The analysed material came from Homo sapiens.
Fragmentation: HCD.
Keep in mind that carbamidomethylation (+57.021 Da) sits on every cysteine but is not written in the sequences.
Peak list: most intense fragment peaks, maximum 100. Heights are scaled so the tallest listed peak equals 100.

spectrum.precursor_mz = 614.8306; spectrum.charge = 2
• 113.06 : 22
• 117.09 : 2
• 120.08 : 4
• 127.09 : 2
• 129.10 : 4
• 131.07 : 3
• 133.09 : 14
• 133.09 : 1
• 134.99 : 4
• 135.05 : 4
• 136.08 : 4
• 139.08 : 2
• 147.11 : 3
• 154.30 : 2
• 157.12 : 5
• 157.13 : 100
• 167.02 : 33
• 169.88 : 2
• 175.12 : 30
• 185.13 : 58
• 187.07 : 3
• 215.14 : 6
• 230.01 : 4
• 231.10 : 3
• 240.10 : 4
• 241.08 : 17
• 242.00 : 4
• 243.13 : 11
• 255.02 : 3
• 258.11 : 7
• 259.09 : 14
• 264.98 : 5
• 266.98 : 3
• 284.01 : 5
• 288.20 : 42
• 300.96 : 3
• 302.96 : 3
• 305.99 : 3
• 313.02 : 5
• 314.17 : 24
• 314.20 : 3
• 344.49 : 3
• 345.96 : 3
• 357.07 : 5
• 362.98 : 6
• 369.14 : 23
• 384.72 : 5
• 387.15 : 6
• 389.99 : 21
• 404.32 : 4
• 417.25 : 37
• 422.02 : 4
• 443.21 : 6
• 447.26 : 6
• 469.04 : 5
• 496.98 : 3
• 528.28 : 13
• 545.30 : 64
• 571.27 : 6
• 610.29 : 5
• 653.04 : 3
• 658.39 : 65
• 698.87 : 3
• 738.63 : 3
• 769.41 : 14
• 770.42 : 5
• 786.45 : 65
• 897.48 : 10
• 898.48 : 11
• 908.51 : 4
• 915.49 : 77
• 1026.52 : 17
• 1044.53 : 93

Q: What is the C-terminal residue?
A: R (arginine).

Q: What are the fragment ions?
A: y(1) (175.12) | y(2) (288.20) | y(3) (417.25) | y(4) (545.30) | y(5) (658.39) | y(6) (786.45) | y(7) (915.49) | y(8) (1044.53) | b(2) (185.13) | b(3) (314.17) | b(4) (443.21) | b(5) (571.27) | y(4)-NH3 (528.28) | y(7)-H2O (897.48) | y(8)-H2O (1026.52) | a(2) (157.13) | internal LE-CO (215.14) | internal EE-CO (231.10) | internal EQ-H2O (240.10) | internal EE-H2O (241.08) | internal LE (243.13) | internal EQ (258.11) | internal EE (259.09) | internal EEQ-H2O (369.14) | internal EEQ (387.15) | y(7)-H2O isotope (898.48)

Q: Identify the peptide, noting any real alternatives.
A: ALEEQLQQ(+0.98)IR
ID confidence: 98%

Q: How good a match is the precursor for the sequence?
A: Error +0.6 ppm vs. calculated m/z 614.8302.

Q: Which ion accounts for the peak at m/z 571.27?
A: mz=571.27; ion=b(5); description=the first 5 residues (ALEEQ), charge 1+

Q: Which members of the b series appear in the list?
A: b2, b3, b4 and b5.